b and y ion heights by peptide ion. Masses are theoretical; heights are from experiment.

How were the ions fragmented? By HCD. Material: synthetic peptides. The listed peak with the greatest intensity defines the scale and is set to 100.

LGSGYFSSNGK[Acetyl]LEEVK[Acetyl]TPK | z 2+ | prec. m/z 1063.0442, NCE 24
244.166	100 y2;
345.213	73 y3;
478.230	32 b5;
515.319	62 y4;
614.387	27 y5;
625.298	36 b6;
712.330	8 b7;
743.430	47 y6;
824.433	22 y14++;
872.472	70 y7;
905.965	11 y15++;
913.405	10 b9;
977.991	11 y17++;
985.556	87 y8;
1140.532	23 b11;
1155.662	13 y9;
1212.683	67 y10;
1253.616	11 b12;
1326.726	57 y11;
1382.659	22 b13;
1413.758	67 y12;
1500.790	94 y13;
1511.701	12 b14;
1647.859	66 y14;
1780.875	9 b16;
1881.923	11 b17

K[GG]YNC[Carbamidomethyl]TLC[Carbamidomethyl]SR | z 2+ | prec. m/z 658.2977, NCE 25
175.119	4 y1;
262.151	12 y2;
406.208	32 b2;
422.182	26 y3;
520.251	15 b3;
535.266	13 y4;
636.313	21 y5;
680.282	9 b4;
781.330	4 b5;
796.344	30 y6;
894.414	11 b6;
910.387	100 y7;
1054.444	8 b7;
1073.450	24 y8;
1141.476	2 b8

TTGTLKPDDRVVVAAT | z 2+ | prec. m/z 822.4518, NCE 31
203.103	5 b2;
260.124	3 b3;
361.172	13 b4;
474.256	8 b5;
521.780	2 y10++;
585.828	12 y11++;
602.351	2 b6;
642.370	2 y12++;
715.446	9 y7;
721.404	6 y14++;
762.923	1 b15++;
771.928	3 y15++;
814.430	2 b8;
830.473	6 y8;
929.457	2 b9;
945.500	3 y9;
1042.553	100 y10;
1170.648	16 y11;
1283.732	4 y12;
1441.801	2 y14

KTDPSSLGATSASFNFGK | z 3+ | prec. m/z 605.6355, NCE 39
147.113	34 y1;
173.092	6 b3++;
204.134	56 y2;
233.126	6 y4++;
345.177	36 b3;
351.203	73 y3;
442.230	5 b4;
465.246	61 y4;
529.262	6 b5;
612.314	35 y5;
616.294	56 b6;
699.346	100 y6;
729.378	18 b7;
770.383	39 y7;
786.399	57 b8;
857.436	89 b9;
958.463	23 y9;
1086.521	6 y11

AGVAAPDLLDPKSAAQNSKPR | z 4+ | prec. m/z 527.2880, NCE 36
129.066	4 b2;
175.119	3 y1;
228.134	26 b3;
272.172	13 y2;
299.171	9 b4;
301.174	2 y5++;
370.208	3 b5;
395.223	6 y11+++;
400.267	4 y3;
400.722	2 y7++;
436.241	2 y8++;
471.260	2 y13+++;
479.757	8 y9++;
487.299	8 y4;
508.955	2 y14+++;
543.804	11 y10++;
574.819	2 b12++;
579.648	19 y16+++;
592.331	100 y11++;
601.342	16 y5;
603.327	3 y17+++;
649.844	11 y12++;
706.386	8 y13++;
729.400	9 y6;
762.928	12 y14++;
800.437	11 y7;
820.442	18 y15++;
868.968	10 y16++;
871.474	9 y8;
904.487	1 y17++;
940.005	1 y18++;
958.506	30 y9;
1086.601	3 y10;
1183.654	13 y11;
1298.681	3 y12